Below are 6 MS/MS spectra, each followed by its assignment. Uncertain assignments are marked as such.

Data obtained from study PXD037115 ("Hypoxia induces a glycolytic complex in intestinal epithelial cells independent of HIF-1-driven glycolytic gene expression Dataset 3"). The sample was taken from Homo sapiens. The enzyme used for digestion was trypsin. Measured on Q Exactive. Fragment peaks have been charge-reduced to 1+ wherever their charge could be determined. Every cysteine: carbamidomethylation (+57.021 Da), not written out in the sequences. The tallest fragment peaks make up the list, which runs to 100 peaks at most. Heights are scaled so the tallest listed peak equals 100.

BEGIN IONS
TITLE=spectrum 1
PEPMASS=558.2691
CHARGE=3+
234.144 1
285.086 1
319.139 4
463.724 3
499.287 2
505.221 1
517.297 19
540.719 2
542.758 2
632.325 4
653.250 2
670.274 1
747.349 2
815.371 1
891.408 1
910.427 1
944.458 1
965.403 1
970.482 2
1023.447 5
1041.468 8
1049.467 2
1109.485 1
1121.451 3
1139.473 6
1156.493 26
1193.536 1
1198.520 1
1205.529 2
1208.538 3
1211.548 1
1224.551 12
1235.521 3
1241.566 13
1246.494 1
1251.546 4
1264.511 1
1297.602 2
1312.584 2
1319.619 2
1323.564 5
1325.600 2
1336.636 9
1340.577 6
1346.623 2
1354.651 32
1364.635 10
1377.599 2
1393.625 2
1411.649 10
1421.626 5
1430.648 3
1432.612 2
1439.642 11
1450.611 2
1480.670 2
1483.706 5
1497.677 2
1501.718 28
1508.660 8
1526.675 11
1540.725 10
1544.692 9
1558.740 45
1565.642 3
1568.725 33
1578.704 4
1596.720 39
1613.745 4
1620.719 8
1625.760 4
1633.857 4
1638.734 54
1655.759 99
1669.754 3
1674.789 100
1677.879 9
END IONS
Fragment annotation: no assignments
Likeliest peptide: no confident match
Measured neutral mass: 1671.785 Da

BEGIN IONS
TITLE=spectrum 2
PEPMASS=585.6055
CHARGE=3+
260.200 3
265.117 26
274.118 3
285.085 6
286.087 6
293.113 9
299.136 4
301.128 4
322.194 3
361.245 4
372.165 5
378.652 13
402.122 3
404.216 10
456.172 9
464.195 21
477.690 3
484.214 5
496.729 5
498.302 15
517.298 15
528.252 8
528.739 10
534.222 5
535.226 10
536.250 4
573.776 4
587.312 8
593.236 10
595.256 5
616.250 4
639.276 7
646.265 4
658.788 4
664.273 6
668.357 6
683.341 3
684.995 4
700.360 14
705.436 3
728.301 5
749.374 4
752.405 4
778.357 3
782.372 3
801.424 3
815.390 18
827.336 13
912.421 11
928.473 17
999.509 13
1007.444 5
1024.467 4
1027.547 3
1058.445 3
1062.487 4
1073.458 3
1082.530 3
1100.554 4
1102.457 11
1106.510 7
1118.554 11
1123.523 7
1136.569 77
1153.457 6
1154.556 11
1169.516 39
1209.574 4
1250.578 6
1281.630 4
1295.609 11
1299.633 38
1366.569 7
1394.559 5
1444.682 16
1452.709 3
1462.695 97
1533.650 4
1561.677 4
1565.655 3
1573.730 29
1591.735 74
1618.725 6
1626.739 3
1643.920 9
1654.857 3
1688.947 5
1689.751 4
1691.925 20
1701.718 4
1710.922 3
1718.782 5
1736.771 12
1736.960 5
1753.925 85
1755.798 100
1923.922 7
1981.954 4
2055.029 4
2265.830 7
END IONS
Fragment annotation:
a2 265.117
b2 293.113
internal-YH 301.128
y3 361.245
internal-YHA 372.165
b5++ 378.652
b3 456.172
internal-YYH 464.195
y4 498.302
internal-YYHA 535.226
internal-EYYH 593.236
y6-NH3 683.341
y6 700.360
y7 815.390
b6 827.336
y8 928.473
y9 999.509
y10-H2O 1118.554
y10 1136.569
y11-H2O 1281.630
y11 1299.633
a11 1366.569
b11 1394.559
y12-H2O 1444.682
y12 1462.695
y13-H2O 1573.730
y13 1591.735
Likeliest peptide: YEYYHALDSDHLTK - very strong
Error: -0.1 ppm | Measured neutral mass: 1753.795 Da

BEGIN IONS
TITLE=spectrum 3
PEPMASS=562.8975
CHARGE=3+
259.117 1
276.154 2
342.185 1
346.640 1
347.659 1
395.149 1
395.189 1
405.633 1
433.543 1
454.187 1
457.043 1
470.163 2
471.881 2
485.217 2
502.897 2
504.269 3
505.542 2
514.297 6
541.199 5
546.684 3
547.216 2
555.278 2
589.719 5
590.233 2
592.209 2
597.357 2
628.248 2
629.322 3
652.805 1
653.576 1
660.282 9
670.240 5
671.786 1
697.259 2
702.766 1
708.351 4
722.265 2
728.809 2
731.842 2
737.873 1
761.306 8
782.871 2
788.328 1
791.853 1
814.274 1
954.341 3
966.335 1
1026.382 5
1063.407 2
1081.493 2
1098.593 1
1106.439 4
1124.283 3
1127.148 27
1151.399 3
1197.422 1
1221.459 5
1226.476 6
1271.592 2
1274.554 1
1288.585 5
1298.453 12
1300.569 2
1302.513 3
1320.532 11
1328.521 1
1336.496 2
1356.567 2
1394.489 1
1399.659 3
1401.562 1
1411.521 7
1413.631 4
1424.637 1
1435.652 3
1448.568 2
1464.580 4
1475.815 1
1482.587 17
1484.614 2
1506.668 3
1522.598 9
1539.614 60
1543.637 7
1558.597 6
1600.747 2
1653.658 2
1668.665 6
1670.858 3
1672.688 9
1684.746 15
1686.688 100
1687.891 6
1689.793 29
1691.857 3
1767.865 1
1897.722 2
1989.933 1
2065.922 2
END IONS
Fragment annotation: no assignments
Likeliest peptide: no peptide assigned
Measured neutral mass: 1685.671 Da

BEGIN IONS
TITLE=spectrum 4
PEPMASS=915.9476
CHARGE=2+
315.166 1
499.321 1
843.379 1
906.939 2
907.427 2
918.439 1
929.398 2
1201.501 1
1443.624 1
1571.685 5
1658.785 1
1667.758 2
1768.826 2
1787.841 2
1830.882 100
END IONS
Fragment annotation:
b3 315.166
precursor-H2O++ 906.939
precursor-NH3++ 907.427
b9 929.398
b15 1571.685
b16-NH3 1667.758
precursor 1830.882
Likeliest peptide: SQVFSTAADGQTQVEIK with a sodium ion in place of a proton (+21.982 Da) (unlocalised) - weak
Measured neutral mass: 1829.881 Da

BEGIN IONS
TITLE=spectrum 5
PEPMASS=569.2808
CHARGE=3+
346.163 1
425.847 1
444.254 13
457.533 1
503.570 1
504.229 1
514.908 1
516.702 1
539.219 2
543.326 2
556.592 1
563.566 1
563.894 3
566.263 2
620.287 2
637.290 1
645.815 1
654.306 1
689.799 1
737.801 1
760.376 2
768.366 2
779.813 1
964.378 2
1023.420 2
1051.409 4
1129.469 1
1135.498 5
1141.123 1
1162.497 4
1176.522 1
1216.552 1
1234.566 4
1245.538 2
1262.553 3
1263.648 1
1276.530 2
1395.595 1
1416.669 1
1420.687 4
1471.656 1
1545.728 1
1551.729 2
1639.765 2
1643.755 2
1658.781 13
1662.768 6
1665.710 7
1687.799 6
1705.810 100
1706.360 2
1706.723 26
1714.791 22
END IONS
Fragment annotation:
y4 444.254
y5 543.326
y11++ 654.306
y13++ 760.376
a11 1234.566
b11 1262.553
y12 1420.687
precursor 1705.810
Likeliest peptide: DAVLYFSESLVPTAR and a potassium ion in place of a proton (+37.956 Da), position not fixed by the fragments - weak
Measured neutral mass: 1704.821 Da

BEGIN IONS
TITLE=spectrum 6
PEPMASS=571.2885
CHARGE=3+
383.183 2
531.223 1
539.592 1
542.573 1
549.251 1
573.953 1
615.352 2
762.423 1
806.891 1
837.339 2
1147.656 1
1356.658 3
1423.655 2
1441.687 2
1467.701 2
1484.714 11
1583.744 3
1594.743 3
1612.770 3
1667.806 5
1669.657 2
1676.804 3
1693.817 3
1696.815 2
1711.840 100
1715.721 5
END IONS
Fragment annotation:
y6 615.352
y7 762.423
y14++ 806.891
b7 837.339
y12 1356.658
y13-NH3 1467.701
y13 1484.714
y14 1612.770
precursor 1711.840
Likeliest peptide: VQQTVQDLFGRAPSK, carrying a potassium ion in place of a proton (+37.956 Da) at an undetermined site - weak
Measured neutral mass: 1710.844 Da